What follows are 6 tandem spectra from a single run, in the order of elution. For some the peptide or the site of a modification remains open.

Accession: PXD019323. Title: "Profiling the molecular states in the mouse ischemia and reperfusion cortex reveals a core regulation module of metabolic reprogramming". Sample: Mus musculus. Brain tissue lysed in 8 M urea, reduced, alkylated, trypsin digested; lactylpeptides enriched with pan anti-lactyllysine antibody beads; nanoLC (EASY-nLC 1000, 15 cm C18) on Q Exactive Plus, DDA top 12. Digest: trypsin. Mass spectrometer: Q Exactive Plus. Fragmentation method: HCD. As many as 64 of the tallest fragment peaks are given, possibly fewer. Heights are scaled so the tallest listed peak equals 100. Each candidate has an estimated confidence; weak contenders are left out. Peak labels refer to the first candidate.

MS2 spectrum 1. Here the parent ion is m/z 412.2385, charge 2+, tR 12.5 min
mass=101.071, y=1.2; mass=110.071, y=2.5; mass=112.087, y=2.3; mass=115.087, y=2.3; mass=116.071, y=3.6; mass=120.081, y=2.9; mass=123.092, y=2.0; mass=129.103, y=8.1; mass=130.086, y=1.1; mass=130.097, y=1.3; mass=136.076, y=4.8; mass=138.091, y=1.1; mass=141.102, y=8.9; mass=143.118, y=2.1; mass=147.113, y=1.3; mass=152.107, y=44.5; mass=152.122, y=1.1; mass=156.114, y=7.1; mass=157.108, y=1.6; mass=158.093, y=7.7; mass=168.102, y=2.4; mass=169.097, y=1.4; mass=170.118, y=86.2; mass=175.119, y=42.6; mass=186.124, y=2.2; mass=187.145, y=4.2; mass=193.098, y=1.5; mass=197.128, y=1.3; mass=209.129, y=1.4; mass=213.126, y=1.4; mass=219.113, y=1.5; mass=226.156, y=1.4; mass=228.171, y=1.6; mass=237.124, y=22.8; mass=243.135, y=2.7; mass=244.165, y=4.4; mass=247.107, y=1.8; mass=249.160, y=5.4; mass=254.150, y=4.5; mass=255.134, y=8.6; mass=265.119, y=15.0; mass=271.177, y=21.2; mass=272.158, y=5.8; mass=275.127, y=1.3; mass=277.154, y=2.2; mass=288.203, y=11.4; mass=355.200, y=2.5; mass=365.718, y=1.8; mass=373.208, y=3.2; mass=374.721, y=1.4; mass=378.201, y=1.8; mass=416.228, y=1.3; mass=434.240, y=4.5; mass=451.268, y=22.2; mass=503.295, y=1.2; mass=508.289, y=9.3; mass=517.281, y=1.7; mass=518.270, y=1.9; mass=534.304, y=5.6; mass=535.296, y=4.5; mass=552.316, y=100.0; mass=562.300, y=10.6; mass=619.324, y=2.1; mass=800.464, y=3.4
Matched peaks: nothing assigned
Candidate: not identified

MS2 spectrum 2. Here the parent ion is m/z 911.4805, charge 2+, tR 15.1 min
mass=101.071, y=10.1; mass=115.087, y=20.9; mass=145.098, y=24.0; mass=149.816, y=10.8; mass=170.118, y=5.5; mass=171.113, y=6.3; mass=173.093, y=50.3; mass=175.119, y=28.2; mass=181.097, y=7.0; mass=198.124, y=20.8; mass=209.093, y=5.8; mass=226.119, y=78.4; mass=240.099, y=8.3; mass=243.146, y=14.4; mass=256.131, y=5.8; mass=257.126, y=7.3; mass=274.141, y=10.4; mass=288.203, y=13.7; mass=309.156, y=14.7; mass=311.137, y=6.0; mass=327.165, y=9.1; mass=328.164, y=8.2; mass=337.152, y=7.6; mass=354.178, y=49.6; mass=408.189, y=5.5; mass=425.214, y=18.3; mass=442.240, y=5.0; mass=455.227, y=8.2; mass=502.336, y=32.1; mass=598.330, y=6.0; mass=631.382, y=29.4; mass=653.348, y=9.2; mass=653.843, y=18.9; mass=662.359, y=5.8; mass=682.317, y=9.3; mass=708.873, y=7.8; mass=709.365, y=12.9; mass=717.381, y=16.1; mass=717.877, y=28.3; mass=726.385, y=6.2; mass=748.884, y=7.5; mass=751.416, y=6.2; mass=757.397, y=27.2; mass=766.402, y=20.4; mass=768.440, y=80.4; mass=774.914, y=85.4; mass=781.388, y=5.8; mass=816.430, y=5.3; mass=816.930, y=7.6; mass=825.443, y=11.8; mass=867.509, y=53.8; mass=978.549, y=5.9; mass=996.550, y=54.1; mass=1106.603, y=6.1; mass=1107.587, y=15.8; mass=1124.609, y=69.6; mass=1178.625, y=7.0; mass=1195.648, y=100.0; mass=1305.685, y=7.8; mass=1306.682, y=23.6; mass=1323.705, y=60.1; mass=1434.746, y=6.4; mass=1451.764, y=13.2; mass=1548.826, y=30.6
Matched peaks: y1 175.119; y2 288.203; y3 502.336; y4 631.382; y5 768.440; y6 867.509; y7 996.550; y8 1124.609; y9 1195.648; y9++ 598.330; y10 1323.705; y10++ 662.359; y11 1451.764; y11++ 726.385; y12 1548.826; y12++ 774.914; y13++ 825.443; b2 173.093; b3 274.141; y5-NH3 751.416; y7-H2O 978.549; y8-H2O 1106.603; y8-NH3 1107.587; y9-NH3 1178.625; y10-H2O 1305.685; y10-NH3 1306.682; y10-H2O++ 653.348; y10-NH3++ 653.843; y11-NH3 1434.746; y11-H2O++ 717.381; y11-NH3++ 717.877; y12-NH3++ 766.402; y13-H2O++ 816.430; y13-NH3++ 816.930; b3-H2O 256.131; a2 145.098; internal PQ-CO 198.124; internal PQ 226.119; internal QQ 257.126; internal TPQ-H2O 309.156; internal TPQ 327.165; internal QQA 328.164; internal PQQ 354.178; internal PQQA 425.214; internal TPQQ 455.227; internal PQQAQE 682.317; imm(Q) 101.071
Candidate: TATPQQAQEVHEK(hib)LR - 90%
Mods: hydroxyisobutyrylation on K13 | Residues the ladder does not order: T1-A2

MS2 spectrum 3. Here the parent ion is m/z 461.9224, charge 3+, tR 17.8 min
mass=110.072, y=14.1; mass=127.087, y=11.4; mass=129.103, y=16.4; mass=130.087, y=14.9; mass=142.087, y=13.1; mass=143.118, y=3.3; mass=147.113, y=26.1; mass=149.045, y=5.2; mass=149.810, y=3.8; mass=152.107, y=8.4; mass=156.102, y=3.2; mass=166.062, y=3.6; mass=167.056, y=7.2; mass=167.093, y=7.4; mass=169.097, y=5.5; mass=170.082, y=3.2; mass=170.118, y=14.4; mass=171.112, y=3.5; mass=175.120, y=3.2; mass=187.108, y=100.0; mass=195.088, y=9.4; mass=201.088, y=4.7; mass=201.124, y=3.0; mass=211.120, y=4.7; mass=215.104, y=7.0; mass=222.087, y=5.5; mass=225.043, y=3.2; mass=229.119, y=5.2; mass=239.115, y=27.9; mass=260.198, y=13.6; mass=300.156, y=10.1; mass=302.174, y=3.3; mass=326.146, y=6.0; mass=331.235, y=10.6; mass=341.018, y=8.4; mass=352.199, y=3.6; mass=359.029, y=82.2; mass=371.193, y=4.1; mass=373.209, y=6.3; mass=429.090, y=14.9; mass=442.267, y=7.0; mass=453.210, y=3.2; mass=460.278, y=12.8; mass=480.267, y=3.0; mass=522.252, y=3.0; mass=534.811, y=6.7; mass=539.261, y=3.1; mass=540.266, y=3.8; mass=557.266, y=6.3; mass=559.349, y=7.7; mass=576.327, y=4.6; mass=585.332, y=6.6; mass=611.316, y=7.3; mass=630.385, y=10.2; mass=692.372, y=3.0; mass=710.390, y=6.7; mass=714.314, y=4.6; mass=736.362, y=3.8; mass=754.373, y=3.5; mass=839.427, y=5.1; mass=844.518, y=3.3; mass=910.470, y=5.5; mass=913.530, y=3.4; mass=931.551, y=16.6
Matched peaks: y1 147.113; y2 260.198; y3 331.235; y4 460.278; y5 559.349; y6 630.385; y7 844.518; y8 931.551; y9++ 534.811; y10++ 585.332; b2 215.104; b4 453.210; b6 754.373; y1-H2O 129.103; y1-NH3 130.087; y4-H2O 442.267; y8-H2O 913.530; y10-H2O++ 576.327; b6-H2O 736.362; a2 187.108; internal AV-CO 143.118; internal AV 171.112; internal EA 201.088; internal VT 201.124; internal TH-CO 211.120; internal VE 229.119; internal TH 239.115; internal AVE 300.156; internal SK(hib) 302.174; internal THS 326.146; internal AVEA 371.193; internal SK(hib)A 373.209; imm(H) 110.072
Candidate: DVTHSK(hib)AVEALK - 90%
Mods: hydroxyisobutyrylation on K6 | Residues the ladder does not order: D1-V2

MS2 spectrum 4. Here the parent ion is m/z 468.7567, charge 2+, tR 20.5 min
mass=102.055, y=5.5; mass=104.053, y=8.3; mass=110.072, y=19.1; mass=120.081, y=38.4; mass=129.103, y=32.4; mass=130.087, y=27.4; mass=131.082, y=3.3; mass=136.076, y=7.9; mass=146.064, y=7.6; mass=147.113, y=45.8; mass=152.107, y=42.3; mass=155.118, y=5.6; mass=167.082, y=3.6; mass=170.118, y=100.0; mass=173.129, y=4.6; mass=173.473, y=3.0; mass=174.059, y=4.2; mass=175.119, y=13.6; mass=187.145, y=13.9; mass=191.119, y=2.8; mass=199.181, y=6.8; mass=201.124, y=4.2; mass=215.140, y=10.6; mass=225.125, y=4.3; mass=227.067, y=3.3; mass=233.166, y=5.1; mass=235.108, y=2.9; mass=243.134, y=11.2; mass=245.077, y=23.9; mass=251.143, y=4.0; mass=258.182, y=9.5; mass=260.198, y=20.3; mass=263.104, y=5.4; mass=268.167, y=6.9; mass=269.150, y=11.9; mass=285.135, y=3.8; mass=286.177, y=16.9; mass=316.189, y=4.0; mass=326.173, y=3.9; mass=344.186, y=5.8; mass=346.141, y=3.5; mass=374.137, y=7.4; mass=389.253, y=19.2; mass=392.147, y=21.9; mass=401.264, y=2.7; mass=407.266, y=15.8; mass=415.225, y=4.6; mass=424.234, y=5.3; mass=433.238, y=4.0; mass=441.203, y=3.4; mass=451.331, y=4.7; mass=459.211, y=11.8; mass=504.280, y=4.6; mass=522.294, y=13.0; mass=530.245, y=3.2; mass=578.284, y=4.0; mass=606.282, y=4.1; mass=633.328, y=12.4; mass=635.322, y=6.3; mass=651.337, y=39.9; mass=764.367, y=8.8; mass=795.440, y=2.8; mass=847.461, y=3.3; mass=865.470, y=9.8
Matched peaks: y1 147.113; y2 260.198; y3 407.266; y4 522.294; y5 651.337; y5++ 326.173; y6 865.470; y6++ 433.238; b2 286.177; b3 415.225; b4 530.245; y1-H2O 129.103; y1-NH3 130.087; y3-H2O 389.253; y4-H2O 504.280; y5-H2O 633.328; y6-H2O 847.461; y6-H2O++ 424.234; b2-H2O 268.167; b2-NH3 269.150; a2 258.182; internal EDF-H2O 374.137; internal EDF 392.147; internal K(hib)ED-H2O 441.203; internal K(hib)ED 459.211; internal K(hib)EDF 606.282; imm(E) 102.055; imm(F) 120.081
Candidate: AK(hib)EDFLK - 90%
Mods: hydroxyisobutyrylation on K2 | Residues the ladder does not order: none

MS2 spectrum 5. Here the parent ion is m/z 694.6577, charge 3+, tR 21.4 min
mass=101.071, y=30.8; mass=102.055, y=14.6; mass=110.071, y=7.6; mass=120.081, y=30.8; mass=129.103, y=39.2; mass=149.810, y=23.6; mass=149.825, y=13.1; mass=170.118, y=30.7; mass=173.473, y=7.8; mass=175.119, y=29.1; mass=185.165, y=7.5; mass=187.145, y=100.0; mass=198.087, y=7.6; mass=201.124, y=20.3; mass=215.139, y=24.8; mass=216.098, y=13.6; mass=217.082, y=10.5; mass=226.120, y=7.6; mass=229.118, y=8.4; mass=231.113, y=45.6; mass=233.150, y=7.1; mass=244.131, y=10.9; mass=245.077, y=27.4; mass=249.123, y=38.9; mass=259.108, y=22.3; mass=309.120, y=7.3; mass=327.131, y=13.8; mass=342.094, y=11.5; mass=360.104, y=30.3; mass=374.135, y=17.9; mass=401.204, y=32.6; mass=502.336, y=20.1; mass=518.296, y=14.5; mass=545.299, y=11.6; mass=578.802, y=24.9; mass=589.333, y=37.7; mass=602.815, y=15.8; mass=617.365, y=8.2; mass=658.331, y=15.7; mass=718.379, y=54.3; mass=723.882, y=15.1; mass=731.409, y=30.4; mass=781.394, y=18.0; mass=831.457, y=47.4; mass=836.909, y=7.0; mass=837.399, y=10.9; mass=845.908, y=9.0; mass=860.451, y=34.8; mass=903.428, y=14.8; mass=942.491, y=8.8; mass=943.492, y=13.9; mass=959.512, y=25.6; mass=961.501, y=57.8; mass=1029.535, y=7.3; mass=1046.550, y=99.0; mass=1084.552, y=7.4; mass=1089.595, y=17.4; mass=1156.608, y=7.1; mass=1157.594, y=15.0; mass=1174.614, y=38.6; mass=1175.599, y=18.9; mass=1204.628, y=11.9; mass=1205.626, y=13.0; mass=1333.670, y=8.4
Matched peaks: y1 175.119; y3 502.336; y4 617.365; y5 731.409; y6 860.451; y7 961.501; y8 1089.595; y8++ 545.299; y9 1204.628; y9++ 602.815; y10 1333.670; y11++ 723.882; y12++ 781.394; y13++ 845.908; y14++ 903.428; y7-H2O 943.492; y10-H2O++ 658.331; y13-H2O++ 836.909; y13-NH3++ 837.399; b2-H2O 259.108; b3-H2O 374.135; a1 102.055; a2 249.123; internal DED-H2O 342.094; internal DED 360.104; imm(F) 120.081; y9 13C 1205.626
Candidate: EFDEDLEDKTENDK(hib)IR - 85% or something else - 15%
Mods: hydroxyisobutyrylation on K14 | Residues the ladder does not order: E1-F2, K14-I15

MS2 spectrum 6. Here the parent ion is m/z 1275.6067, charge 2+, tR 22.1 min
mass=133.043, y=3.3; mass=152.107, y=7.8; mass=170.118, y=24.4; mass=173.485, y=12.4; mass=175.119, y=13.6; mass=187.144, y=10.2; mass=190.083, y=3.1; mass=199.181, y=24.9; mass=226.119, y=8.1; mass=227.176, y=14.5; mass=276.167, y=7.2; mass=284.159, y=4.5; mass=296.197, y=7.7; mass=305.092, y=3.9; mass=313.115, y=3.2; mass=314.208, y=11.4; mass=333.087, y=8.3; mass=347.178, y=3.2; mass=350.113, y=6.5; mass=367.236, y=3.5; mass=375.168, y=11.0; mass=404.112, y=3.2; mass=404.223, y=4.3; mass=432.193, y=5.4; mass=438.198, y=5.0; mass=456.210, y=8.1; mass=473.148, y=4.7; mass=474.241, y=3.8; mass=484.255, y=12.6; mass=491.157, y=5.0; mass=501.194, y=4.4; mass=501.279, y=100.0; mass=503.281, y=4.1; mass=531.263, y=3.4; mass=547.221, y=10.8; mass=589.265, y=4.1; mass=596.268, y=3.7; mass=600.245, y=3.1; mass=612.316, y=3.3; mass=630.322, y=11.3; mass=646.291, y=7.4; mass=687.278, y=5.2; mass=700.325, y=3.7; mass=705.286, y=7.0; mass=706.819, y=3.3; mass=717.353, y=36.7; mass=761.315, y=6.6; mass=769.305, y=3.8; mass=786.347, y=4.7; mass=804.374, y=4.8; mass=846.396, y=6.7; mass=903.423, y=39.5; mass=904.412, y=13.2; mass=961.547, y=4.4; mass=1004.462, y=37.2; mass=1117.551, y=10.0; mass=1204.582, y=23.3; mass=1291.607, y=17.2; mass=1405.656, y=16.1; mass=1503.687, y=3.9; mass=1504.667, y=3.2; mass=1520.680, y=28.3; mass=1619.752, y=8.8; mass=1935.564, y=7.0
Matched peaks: y1 175.119; y2 276.167; y3 404.223; y4 501.279; y5 630.322; y6 717.353; y7 846.396; y8 903.423; y9 1004.462; y10 1117.551; y11 1204.582; y12 1291.607; y13 1405.656; y14 1520.680; y15 1619.752; b2 227.176; b3 314.208; y4-NH3 484.255; y5-H2O 612.316; y6-NH3 700.325; b3-H2O 296.197; b4-H2O 367.236; a2 199.181; internal PQ 226.119; internal N(deam)GC(cam) 333.087; internal C(cam)K(hib)-CO 347.178; internal C(cam)K(hib) 375.168; internal GC(cam)K(hib) 432.193; internal EPQT 456.210; internal C(cam)K(hib)V 474.241; internal GC(cam)K(hib)V 531.263; internal N(deam)GC(cam)K(hib) 547.221; internal C(cam)K(hib)VD 589.265; imm(C(cam)) 133.043
Candidate: IISAN(deam)GC(cam)K(hib)VDNSSLTGESEPQTR - 90%
Mods: deamidation on N5, carbamidomethylation on C7 and hydroxyisobutyrylation on K8 | Residues the ladder does not order: A4-K8